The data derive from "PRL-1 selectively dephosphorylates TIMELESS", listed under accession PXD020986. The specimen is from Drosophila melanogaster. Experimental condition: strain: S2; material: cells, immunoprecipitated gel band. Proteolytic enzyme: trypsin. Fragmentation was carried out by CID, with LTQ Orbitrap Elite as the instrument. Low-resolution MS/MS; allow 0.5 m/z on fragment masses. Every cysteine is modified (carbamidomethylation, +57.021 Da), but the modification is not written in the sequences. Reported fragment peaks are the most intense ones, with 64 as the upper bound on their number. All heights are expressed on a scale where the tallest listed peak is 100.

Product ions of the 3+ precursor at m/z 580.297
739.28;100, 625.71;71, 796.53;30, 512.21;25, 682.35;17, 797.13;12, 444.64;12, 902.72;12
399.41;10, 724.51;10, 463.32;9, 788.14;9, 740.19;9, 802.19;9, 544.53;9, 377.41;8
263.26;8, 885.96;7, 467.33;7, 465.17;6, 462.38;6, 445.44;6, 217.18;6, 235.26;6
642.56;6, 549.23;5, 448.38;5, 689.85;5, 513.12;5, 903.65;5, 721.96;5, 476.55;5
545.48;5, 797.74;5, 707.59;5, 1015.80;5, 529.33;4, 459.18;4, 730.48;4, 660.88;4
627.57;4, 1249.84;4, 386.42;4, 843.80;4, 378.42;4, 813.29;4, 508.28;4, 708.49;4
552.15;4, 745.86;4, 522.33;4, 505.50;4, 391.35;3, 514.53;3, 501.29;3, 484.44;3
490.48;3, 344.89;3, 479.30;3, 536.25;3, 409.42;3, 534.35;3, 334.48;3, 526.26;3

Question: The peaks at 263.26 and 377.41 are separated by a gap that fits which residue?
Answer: gap=114.15; residue=asparagine (N); residue mass=114.04

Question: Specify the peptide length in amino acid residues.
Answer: Its length is 14 residues.

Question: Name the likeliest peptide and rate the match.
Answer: FDNIYAIYNLLHDK
ID confidence: 0.99

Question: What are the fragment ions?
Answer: 235.26 is a2; 263.26 is b2; 377.41 is b3; 399.41 is y3; 490.48 is b4; 512.21 is y4; 513.12 is y4 isotope; 625.71 is y10^2 or y5; 682.35 is y11^2; 724.51 is b6; 739.28 is y12^2; 796.53 is y13^2; 902.72 is y7; 903.65 is y7 isotope; 1015.80 is y8; 1249.84 is y10

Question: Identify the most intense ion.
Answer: m/z 739.28: y12^2, the last 12 residues (NIYAIYNLLHDK), charge 2+.